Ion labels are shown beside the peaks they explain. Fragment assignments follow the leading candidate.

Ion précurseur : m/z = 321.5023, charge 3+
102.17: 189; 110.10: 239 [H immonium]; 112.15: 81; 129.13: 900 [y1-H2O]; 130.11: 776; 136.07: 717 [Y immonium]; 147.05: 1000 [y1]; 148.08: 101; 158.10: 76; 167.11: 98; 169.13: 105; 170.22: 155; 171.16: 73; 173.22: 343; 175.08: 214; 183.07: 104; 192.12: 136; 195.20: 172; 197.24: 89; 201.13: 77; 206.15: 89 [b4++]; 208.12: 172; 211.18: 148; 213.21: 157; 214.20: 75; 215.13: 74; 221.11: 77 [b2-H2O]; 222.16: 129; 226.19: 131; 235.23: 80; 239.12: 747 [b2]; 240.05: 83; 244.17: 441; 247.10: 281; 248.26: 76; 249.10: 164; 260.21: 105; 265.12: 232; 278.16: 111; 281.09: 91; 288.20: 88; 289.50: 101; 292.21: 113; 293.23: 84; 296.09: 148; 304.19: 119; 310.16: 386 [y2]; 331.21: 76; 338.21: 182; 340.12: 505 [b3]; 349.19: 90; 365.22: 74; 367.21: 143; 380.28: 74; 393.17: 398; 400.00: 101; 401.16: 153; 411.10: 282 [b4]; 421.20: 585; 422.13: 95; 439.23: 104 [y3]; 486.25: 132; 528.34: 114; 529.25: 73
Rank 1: THTALEYK
Reliability: near certain, 99%
Alternatives: none close
PTMs: none
Molecular formula: C43H67N11O14
Monoisotopic mass: 961.4869 Da
Intensity explained: 38%
Bond coverage: 6 of 7
Order taken from the database: T1-H2

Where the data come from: The biological source of the sample is Salmonella phage SPN3US. Conditions of this sample: material: cells; medium: M9CA medium with glucose. Proteolysis: trypsin. Which instrument? Orbitrap Fusion Lumos. Fragment masses are of low resolution, good to about 0.5 m/z.